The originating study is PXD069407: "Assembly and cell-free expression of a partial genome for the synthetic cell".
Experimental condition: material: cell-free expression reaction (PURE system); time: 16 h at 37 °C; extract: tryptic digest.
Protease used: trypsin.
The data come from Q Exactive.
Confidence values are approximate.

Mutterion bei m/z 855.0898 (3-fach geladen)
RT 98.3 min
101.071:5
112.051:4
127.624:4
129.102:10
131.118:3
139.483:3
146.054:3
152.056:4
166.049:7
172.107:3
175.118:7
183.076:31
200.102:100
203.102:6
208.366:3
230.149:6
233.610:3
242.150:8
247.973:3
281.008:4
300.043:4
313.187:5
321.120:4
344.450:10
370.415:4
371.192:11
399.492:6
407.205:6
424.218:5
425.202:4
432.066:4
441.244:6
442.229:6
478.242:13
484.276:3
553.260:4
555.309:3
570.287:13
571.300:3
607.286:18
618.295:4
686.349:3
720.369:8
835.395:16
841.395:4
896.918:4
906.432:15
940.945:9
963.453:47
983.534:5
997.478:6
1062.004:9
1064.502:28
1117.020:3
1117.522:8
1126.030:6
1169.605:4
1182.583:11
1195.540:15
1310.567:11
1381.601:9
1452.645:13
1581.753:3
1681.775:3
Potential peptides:
  AQLQEIAQTKAADMTGADIEAMTR (confidence 99%)
PTMs: none
Elemental formula: C105H179N31O39S2
Calculated monoisotopic mass: 2562.2418 Da
Error: +2.3 ppm
Matched intensity: 80%
Protein: Large ribosomal subunit protein uL11 (rplK, P0A7J9)
Precursor neutral mass: 2562.248 Da
Fragment ions: immonium Q (101.071) | a2 (172.107) | y1 (175.118) | b2-NH3 (183.076) | b2 (200.102) | internal TK (230.149) | internal QL (242.150) | b3 (313.187) | internal LQE (371.192) | y3 (407.205) | b4-NH3 (424.218) | b4 (441.244) | internal QEIA (442.229) | y4 (478.242) | internal LQEI (484.276) | b5-NH3 (553.260) | b5 (570.287) | y5 (607.286) | y6 (720.369) | y7 (835.395) | y16^2 (841.395) | y17-NH3^2 (896.918) | y8 (906.432) | y18^2 (940.945) | y9 (963.453) | y19^2 (997.478) | y20^2 (1062.004) | y10 (1064.502) | y21-H2O^2 (1117.020) | y21-NH3^2 (1117.522) | y21^2 (1126.030) | y22^2 (1182.583) | y11 (1195.540) | y12 (1310.567) | y13 (1381.601) | y14 (1452.645) | y16 (1681.775)